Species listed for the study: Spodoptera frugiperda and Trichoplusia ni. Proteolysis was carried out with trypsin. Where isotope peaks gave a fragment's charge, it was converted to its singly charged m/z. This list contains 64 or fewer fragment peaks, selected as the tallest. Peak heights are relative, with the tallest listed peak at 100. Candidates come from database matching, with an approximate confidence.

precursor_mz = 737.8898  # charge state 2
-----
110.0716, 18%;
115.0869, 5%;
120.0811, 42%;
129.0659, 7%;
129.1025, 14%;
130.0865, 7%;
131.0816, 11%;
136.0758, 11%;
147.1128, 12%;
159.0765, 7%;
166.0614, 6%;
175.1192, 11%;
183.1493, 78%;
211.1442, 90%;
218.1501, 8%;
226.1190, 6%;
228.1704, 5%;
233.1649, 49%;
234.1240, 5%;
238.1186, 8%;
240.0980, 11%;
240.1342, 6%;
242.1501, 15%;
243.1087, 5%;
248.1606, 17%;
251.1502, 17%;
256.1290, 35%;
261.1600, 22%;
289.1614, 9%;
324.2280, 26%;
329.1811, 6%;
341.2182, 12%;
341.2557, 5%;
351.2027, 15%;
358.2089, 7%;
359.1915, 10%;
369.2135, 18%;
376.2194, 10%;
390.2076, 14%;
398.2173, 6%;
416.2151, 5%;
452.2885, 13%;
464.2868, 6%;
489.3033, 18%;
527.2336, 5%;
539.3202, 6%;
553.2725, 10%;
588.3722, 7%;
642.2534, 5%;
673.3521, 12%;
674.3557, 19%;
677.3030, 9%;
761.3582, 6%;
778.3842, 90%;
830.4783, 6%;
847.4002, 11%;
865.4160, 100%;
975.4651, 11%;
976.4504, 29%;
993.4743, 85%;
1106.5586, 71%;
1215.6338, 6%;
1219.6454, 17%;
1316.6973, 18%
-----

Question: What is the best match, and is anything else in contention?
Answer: SAPLLQSPQYTGGR, strong

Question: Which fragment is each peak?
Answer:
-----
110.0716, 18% unknown;
115.0869, 5% unknown;
120.0811, 42% unknown;
129.0659, 7% unknown;
129.1025, 14% unknown;
130.0865, 7% unknown;
131.0816, 11% a2;
136.0758, 11% Imm-Y;
147.1128, 12% unknown;
159.0765, 7% b2;
166.0614, 6% unknown;
175.1192, 11% y1;
183.1493, 78% internal PL-CO;
211.1442, 90% internal PL;
218.1501, 8% unknown;
226.1190, 6% internal PQ;
228.1704, 5% unknown;
233.1649, 49% unknown;
234.1240, 5% unknown;
238.1186, 8% b3-H2O;
240.0980, 11% unknown;
240.1342, 6% unknown;
242.1501, 15% internal LQ;
243.1087, 5% unknown;
248.1606, 17% unknown;
251.1502, 17% unknown;
256.1290, 35% b3;
261.1600, 22% unknown;
289.1614, 9% y3;
324.2280, 26% internal PLL;
329.1811, 6% internal LQS;
341.2182, 12% a4;
341.2557, 5% unknown;
351.2027, 15% b4-H2O;
358.2089, 7% unknown;
359.1915, 10% unknown;
369.2135, 18% b4;
376.2194, 10% unknown;
390.2076, 14% y4;
398.2173, 6% unknown;
416.2151, 5% unknown;
452.2885, 13% internal PLLQ;
464.2868, 6% b5-H2O;
489.3033, 18% unknown;
527.2336, 5% unknown;
539.3202, 6% internal PLLQS;
553.2725, 10% y5;
588.3722, 7% unknown;
642.2534, 5% unknown;
673.3521, 12% unknown;
674.3557, 19% unknown;
677.3030, 9% unknown;
761.3582, 6% y7-NH3;
778.3842, 90% y7;
830.4783, 6% unknown;
847.4002, 11% y8-H2O;
865.4160, 100% y8;
975.4651, 11% y9-H2O;
976.4504, 29% y9-NH3;
993.4743, 85% y9;
1106.5586, 71% y10;
1215.6338, 6% unknown;
1219.6454, 17% y11;
1316.6973, 18% y12
-----

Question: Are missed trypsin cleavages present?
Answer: Zero missed sites.

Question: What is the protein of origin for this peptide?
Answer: Heterogeneous nuclear ribonucleoprotein L isoform X1 (LOC118276558, A0A9R0DZY2, Spodoptera frugiperda), residues 148 to 161 (not unique: other genes encoding it, 1).

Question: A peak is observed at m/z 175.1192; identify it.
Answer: m/z 175.1192 is assigned as y1, that is, the last residue (R), charge 1+.

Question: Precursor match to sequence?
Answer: The calculated m/z comes out at 737.8861, for an error of +5.1 ppm.